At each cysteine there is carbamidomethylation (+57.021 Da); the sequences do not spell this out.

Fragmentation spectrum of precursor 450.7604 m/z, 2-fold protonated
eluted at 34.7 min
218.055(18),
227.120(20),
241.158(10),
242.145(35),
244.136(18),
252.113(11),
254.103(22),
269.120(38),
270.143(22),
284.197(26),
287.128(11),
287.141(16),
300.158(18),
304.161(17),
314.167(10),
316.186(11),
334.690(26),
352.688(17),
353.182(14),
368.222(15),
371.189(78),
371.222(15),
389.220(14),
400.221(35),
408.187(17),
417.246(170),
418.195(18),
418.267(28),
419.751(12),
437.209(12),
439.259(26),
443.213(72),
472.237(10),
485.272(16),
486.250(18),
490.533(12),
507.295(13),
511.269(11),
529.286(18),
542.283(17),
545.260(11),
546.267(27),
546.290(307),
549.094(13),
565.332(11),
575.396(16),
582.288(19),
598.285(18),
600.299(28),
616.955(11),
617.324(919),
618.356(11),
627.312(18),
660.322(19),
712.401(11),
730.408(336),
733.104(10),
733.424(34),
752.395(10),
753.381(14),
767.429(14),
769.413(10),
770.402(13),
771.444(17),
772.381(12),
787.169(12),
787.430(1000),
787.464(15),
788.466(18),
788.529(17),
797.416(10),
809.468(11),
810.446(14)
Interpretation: IGLAELER
Estimated probability: 0.99
Elemental formula: C39H69N11O13
Precursor error: -1.5 ppm
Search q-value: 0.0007
Observed mass: 899.506 Da
Stretches of unproven order: E7-R8
Explained peaks: [(304.161, "y2"), (417.246, "y3"), (546.290, "y4"), (617.324, "y5"), (730.408, "y6"), (787.430, "y7"), (284.197, "b3"), (400.221, "y3-NH3"), (600.299, "y5-NH3"), (300.158, "y5-H2O²⁺"), (712.401, "y6-H2O"), (769.413, "y7-H2O"), (770.402, "y7-NH3"), (371.189, "internal GLAE"), (443.213, "internal AELE")]

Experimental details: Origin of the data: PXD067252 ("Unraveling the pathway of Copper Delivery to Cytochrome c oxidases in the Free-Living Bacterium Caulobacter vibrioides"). The sample originates from Caulobacter vibrioides NA1000. The sample was digested using trypsin. Acquisition was done on timsTOF Pro.